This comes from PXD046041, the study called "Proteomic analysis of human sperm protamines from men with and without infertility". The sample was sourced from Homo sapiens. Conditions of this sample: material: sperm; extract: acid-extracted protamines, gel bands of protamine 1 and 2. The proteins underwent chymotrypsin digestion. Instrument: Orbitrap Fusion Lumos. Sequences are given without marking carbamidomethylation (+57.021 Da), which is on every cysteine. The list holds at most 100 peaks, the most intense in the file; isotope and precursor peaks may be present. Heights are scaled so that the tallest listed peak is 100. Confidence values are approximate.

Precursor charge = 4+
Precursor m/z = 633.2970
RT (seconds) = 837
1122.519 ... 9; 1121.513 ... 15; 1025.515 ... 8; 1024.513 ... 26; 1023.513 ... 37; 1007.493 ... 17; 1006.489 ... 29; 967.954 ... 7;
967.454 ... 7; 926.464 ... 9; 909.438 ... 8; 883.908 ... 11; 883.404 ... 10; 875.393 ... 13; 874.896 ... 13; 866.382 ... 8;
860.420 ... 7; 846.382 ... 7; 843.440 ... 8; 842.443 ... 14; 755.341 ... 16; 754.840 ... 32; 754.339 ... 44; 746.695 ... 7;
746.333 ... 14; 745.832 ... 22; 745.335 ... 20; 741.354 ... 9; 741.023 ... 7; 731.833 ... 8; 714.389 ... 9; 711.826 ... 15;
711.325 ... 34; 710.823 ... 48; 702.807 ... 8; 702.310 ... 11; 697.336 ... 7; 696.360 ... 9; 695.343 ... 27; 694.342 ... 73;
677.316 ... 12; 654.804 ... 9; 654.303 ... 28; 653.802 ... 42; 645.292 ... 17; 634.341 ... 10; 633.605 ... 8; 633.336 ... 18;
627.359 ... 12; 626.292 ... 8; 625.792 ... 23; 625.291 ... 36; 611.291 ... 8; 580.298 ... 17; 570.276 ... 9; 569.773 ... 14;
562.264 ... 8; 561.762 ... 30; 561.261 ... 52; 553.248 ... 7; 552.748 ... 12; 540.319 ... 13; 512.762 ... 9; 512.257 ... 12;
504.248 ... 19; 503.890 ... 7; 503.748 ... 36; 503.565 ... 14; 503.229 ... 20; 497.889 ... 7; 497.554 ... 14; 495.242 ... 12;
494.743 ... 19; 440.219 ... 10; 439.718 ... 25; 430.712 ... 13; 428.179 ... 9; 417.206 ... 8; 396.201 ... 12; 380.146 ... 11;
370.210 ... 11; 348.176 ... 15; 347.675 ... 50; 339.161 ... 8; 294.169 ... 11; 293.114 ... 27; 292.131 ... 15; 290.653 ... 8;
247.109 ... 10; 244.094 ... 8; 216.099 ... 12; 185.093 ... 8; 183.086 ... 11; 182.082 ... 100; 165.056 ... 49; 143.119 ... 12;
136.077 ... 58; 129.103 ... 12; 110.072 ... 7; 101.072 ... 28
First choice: HRGTQNPSQDQGNSPSGKGISSQY - very high, 99%
Formula: C102H160N36O40; Cleavages seen: 17 of 23; Source protein: Semenogelin-1 (SEMG1, P04279); Residues: 136-159; Taxon: Homo sapiens; Measured neutral mass: 2529.159 Da
Fragment ions: 101.072 (imm Q), 110.072 (imm H), 136.077 (imm Y), 182.082 (y1), 183.086 (y1 M+1), 185.093 (internal-PS), 216.099 (internal-SQ), 244.094 (internal-QD), 290.653 (b5++), 292.131 (y2-H2O), 293.114 (y2-NH3), 294.169 (b2), 339.161 (b6-NH3++), 347.675 (b6++), 348.176 (b6++ M+1), 370.210 (internal-PSGK), 380.146 (y3-NH3), 396.201 (b7++), 428.179 (internal-PSQD), 430.712 (b8-H2O++), 439.718 (b8++), 440.219 (b8++ M+1), 494.743 (b9-H2O++), 495.242 (b9-H2O++ M+1), 503.229 (b14+++), 503.565 (b14+++ M+1), 503.748 (b9++), 504.248 (b9++ M+1), 512.257 (y10++), 512.762 (y10++ M+1), 540.319 (internal-PSGKGI), 552.748 (b10-NH3++), 553.248 (b10-NH3++ M+1), 561.261 (b10++), 561.762 (b10++ M+1), 562.264 (b10++ M+2), 580.298 (b5), 625.291 (b11++), 625.792 (b11++ M+1), 626.292 (b11++ M+2), 653.802 (b12++), 654.303 (b12++ M+1), 654.804 (b12++ M+2), 677.316 (b6-NH3), 694.342 (b6), 695.343 (b6 M+1), 702.310 (b13-NH3++), 702.807 (b13-NH3++ M+1), 710.823 (b13++), 711.325 (b13++ M+1), 711.826 (b13++ M+2), 741.023 (b22+++), 741.354 (b22+++ M+1), 745.335 (b14-H2O++), 745.832 (b14-NH3++), 746.333 (b14-NH3++ M+1), 754.339 (b14++), 754.840 (b14++ M+1), 755.341 (b14++ M+2), 846.382 (b16++), 860.420 (b8-H2O), 866.382 (b17-NH3++), 874.896 (b17++), 875.393 (b17++ M+1), 909.438 (y9-NH3), 926.464 (y9), 967.454 (b19++), 967.954 (b19++ M+1), 1006.489 (b9), 1007.493 (b9 M+1), 1023.513 (y10), 1024.513 (y10 M+1), 1025.515 (y10 M+2), 1121.513 (b10), 1122.519 (b10 M+1)